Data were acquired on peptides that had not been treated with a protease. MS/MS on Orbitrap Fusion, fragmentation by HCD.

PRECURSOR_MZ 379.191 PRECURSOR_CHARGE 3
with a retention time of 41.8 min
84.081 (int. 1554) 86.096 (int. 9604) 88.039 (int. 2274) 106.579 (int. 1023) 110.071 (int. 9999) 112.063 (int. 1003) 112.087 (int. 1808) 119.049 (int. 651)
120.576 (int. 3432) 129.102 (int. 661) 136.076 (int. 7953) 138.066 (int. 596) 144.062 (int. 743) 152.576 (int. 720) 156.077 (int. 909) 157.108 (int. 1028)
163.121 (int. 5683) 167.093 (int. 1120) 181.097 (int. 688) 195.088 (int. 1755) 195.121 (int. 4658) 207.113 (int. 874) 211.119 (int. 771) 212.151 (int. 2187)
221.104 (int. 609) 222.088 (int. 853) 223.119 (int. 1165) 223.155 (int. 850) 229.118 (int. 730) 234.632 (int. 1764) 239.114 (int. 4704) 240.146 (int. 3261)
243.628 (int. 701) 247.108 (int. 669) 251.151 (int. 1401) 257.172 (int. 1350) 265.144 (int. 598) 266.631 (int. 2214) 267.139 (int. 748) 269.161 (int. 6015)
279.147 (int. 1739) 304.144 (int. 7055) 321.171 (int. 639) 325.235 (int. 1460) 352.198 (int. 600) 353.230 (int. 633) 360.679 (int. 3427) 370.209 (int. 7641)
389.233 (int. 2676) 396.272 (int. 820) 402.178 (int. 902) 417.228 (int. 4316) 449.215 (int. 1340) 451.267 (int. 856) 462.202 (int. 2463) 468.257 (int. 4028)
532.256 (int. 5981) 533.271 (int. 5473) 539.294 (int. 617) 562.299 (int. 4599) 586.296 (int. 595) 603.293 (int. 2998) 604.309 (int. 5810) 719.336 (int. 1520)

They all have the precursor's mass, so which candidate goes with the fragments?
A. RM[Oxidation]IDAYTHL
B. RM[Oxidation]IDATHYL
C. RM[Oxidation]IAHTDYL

A. b and y ions with a match: 12 for A, 10 for B and 4 for C.

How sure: near certain, 99%
Fragment ions:
* 269.16 = y2 +HL
* 370.21 = y3 +T
* 533.27 = y4 +Y
* 267.14 = y4^2
* 604.31 = y5 +A
* 719.34 = y6 +D
* 304.14 = b2 +RM[Oxidation]
* 152.58 = b2^2
* 417.23 = b3 +I
* 532.26 = b4 +D
* 266.63 = b4^2
* 603.29 = b5 +A
* 251.15 = y2-18
* 352.20 = y3-18
* 586.30 = y5-18
* 240.15 = b2-64
* 144.06 = b2-17^2
* 353.23 = b3-64
* 468.26 = b4-64
* 539.29 = b5-64
* 389.23 = a3
* 211.12 = internal TH-28
* 221.10 = internal TH-18
* 229.12 = internal ID
* 239.11 = internal TH
* 402.18 = internal YTH
* 86.10 = immonium L/I
* 88.04 = immonium D
* 110.07 = immonium H
* 112.09 = immonium R-17
* 136.08 = immonium Y